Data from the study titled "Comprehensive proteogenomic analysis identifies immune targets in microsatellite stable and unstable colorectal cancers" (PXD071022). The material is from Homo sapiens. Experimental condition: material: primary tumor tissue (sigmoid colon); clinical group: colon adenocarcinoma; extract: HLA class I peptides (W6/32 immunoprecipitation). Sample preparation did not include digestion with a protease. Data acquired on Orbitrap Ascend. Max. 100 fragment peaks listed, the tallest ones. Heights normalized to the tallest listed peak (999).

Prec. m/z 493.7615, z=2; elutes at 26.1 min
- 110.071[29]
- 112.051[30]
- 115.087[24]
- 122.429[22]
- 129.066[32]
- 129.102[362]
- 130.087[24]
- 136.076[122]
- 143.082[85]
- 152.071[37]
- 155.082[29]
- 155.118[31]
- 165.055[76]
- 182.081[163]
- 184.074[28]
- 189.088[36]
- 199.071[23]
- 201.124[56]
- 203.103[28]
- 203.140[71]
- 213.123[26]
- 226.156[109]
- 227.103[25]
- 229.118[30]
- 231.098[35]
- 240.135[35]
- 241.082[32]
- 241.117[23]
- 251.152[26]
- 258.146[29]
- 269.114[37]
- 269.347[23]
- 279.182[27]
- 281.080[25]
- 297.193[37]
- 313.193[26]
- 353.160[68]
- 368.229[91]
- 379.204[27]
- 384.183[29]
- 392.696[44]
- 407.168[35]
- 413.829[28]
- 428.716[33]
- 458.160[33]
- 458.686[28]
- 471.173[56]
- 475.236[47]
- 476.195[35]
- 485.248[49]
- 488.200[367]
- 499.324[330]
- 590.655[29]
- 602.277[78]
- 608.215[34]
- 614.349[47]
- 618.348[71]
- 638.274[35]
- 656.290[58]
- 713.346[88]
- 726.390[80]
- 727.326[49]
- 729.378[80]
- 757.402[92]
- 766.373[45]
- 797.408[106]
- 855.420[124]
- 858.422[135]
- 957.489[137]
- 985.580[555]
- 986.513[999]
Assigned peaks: 203.14: y2 +AL, 499.32: y5 +PKA, 614.35: y6 +D, 729.38: y7 +D, 858.42: y8 +E, 258.15: b2 +KE, 488.20: b4 +DD, 713.35: b6 +PK, 392.70: b7++ +A, 855.42: b8 +A, 240.14: b2-H2O, 241.12: b2-NH3, 471.17: b4-NH3, 766.37: b7-H2O, 384.18: b7-NH3++, 485.25: precursor-NH3++, 986.51: precursor, 297.19: internal PKA, 368.23: internal PKAA
Candidate: KEDDPKAAL (99%)
Molecular formula: C42H71N11O16
Theoretical neutral mass: 985.5080 Da
Mass error: +0.4 ppm
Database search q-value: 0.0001
Residues the ladder does not order: P5-K6